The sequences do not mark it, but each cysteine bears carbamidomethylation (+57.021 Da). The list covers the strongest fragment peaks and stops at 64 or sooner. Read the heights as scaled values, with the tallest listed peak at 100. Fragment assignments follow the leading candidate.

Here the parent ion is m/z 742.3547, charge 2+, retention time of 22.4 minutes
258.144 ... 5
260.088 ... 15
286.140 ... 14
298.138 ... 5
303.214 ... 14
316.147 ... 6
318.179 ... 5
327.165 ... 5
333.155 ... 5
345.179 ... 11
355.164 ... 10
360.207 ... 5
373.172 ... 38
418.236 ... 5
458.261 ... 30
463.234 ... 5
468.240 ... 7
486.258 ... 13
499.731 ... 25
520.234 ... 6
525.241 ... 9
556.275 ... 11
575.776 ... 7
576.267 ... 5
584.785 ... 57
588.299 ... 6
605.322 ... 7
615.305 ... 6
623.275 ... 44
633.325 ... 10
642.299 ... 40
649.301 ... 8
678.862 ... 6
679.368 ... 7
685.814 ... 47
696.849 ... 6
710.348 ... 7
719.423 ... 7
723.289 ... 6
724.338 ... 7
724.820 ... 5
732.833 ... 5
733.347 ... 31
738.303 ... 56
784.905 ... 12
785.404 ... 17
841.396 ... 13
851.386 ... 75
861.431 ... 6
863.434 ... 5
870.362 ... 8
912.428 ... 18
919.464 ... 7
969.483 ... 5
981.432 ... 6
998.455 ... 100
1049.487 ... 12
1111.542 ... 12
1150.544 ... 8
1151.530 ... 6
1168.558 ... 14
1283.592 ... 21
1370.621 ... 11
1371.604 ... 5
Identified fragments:
- 260.09: int(SDG)
- 286.14: int(DGL)
- 298.14: b3-H2O
- 303.21: y2
- 316.15: b3
- 318.18: int(GLF)
- 345.18: a4
- 355.16: b4-H2O
- 373.17: b4
- 458.26: a5
- 486.26: b5
- 499.73: y7²⁺
- 556.28: y8²⁺
- 575.78: y9-H2O²⁺
- 576.27: y9-NH3²⁺
- 584.79: y9²⁺
- 623.28: y4
- 633.33: b6
- 642.30: y10²⁺
- 685.81: y11²⁺
- 733.35: prec-H2O²⁺
- 738.30: y5
- 851.39: y6
- 861.43: b8
- 981.43: y7-NH3
- 998.46: y7
- 1111.54: y8
- 1150.54: y9-H2O
- 1151.53: y9-NH3
- 1168.56: y9
- 1283.59: y10
- 1370.62: y11
What it could be: {"LSDGLFLDCCRK": "high, 99%"}
PTMs: only the fixed ones
Calculated monoisotopic mass: 1482.6959 Da
Precursor error: -0.7 ppm
Protein's organism: Myxococcus xanthus
Order not fixed by the main ion series: R11-K12
Apparently also in the isolation window: NAFTHAMYEAATR, charge 2, m/z 741.84; its peaks: b3 333.16, y6 710.35, y8 912.43, y9 1049.49

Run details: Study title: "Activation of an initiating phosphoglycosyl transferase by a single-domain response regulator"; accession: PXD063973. The sample is from Myxococcus xanthus DK 1622. Recorded for this sample: strain: DK1622 background; material: cells. Proteins were proteolysed with trypsin. Tandem mass spectra were obtained on Orbitrap Exploris 480 by means of HCD fragmentation.